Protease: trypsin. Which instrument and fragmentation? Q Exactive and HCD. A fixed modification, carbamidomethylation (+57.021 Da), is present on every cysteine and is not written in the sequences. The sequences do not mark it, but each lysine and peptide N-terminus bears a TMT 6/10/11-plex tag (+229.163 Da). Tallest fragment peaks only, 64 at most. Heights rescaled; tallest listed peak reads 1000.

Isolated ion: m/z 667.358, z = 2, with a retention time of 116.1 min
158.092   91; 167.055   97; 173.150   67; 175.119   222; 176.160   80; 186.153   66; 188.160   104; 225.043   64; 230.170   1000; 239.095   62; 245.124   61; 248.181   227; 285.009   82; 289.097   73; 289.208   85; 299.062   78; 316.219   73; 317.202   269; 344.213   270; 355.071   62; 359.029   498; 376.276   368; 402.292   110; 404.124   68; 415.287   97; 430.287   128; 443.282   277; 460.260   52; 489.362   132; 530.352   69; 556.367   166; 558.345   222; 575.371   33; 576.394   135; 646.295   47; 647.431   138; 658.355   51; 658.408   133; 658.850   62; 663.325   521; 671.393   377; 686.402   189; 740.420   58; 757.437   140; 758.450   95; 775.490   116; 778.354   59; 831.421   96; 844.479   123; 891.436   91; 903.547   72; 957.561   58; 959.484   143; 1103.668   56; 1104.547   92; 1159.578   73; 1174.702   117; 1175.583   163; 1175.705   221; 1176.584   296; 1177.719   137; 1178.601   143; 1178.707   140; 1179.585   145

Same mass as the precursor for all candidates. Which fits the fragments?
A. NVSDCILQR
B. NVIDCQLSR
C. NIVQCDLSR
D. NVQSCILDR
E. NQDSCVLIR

NVIDCQLSR, listed as B.

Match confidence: 99%
Peak annotations: y1 = 175.119; y5 = 663.325; y6 = 778.354; y7 = 891.436; b1 = 344.213; b2 = 443.282; b3 = 556.367; b4 = 671.393; b5 = 831.421; b6 = 959.484; y1-NH3 = 158.092; y2-NH3 = 245.124; y5-NH3 = 646.295; a1 = 316.219; a2 = 415.287; parent-H2O(2+) = 658.355; parent-NH3(2+) = 658.850; internal DCQ = 404.124; tag ion = 230.170